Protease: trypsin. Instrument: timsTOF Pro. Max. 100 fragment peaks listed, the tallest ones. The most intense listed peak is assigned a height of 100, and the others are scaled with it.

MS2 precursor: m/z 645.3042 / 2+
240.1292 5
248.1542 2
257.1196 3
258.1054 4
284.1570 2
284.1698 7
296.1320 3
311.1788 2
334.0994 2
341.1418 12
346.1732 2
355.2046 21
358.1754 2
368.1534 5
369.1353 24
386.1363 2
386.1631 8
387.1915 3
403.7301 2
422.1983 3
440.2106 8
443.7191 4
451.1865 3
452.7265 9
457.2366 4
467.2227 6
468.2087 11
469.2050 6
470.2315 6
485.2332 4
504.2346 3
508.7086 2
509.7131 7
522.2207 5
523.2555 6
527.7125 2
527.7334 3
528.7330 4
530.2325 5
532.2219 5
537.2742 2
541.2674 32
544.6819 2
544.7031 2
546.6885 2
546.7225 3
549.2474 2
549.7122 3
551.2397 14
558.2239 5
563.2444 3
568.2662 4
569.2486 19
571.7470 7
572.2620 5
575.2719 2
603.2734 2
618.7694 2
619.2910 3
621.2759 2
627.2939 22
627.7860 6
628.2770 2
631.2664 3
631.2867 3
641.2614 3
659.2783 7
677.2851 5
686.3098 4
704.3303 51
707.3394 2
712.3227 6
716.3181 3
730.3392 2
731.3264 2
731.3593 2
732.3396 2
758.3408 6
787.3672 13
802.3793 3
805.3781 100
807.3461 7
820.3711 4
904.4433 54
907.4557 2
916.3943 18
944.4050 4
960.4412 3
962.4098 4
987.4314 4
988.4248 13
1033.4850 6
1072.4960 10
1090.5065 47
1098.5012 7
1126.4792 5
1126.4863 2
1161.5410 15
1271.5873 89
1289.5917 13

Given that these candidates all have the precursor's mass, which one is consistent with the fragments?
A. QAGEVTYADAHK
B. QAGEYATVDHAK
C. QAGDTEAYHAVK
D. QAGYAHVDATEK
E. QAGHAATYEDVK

Answer: A, QAGEVTYADAHK.

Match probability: 99%
Ion assignments: 257.12 b(3), 258.11 int AGE, 284.17 y(2), 355.20 y(3), 368.15 b(4)-H2O, 369.14 b(4)-NH3, 386.16 b(4), 443.72 y(8)-H2O²⁺, 452.73 y(8)²⁺, 457.24 a(5), 467.22 b(5)-H2O, 468.21 b(5)-NH3, 470.23 y(4), 485.23 b(5), 523.26 y(5)-H2O, 541.27 y(5), 563.24 b(11)-H2O²⁺, 568.27 b(6)-H2O, 569.25 b(6)-NH3, 704.33 y(6), 731.33 b(7)-H2O, 787.37 y(7)-H2O, 805.38 y(7), 820.37 b(8), 904.44 y(8), 988.42 b(10)-H2O, 1033.49 y(9), 1072.50 y(10)-H2O, 1090.51 y(10), 1126.48 b(11)-NH3, 1161.54 y(11), 1289.59 precursor